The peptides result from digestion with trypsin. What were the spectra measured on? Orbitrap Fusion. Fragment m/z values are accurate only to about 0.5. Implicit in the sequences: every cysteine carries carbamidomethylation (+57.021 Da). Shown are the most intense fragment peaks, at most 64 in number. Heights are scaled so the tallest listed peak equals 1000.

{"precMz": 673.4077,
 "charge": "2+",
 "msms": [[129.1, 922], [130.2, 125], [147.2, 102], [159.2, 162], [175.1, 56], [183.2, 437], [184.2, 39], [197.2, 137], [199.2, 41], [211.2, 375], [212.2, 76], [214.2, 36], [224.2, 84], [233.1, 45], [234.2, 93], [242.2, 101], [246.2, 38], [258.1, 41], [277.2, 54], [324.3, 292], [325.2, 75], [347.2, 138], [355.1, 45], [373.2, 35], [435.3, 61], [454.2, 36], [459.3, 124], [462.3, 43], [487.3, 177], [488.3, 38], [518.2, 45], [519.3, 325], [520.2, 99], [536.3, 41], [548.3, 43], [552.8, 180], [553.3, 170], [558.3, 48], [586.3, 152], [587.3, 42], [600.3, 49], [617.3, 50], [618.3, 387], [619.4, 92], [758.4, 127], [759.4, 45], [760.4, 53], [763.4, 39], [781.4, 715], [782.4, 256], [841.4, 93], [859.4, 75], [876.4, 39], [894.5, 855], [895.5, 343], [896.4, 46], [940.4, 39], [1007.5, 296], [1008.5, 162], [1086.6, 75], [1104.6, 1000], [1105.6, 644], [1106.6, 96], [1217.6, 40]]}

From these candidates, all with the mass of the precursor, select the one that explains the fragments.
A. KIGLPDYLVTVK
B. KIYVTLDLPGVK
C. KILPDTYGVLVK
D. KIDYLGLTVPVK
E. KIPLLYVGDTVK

Choose E, KIPLLYVGDTVK. Matched fragment ions of the b and y series: 8 for A, 7 for B, 9 for C, 8 for D and 14 for E.

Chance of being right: 0.99
Marked peaks: y10 = 1104.6 | y1-H2O = 129.1 | y8 = 894.5 | y7 = 781.4 | y10 M+1 = 1105.6 | y6 = 618.3 | y8 M+1 = 895.5 | y5 = 519.3 | y9 = 1007.5 | y7 M+1 = 782.4 | y10++ = 552.8 | y9 M+1 = 1008.5 | y3 = 347.2 | y1 = 147.2 | b2 = 242.2 | y5 M+1 = 520.2 | y6 M+1 = 619.4 | b2-H2O = 224.2 | y10-H2O = 1086.6 | b4-NH3 = 435.3 | y4 = 462.3 | b5-NH3 = 548.3 | y11 = 1217.6 | y8-H2O = 876.4 | y7-H2O = 763.4 | y2 = 246.2 | a2 = 214.2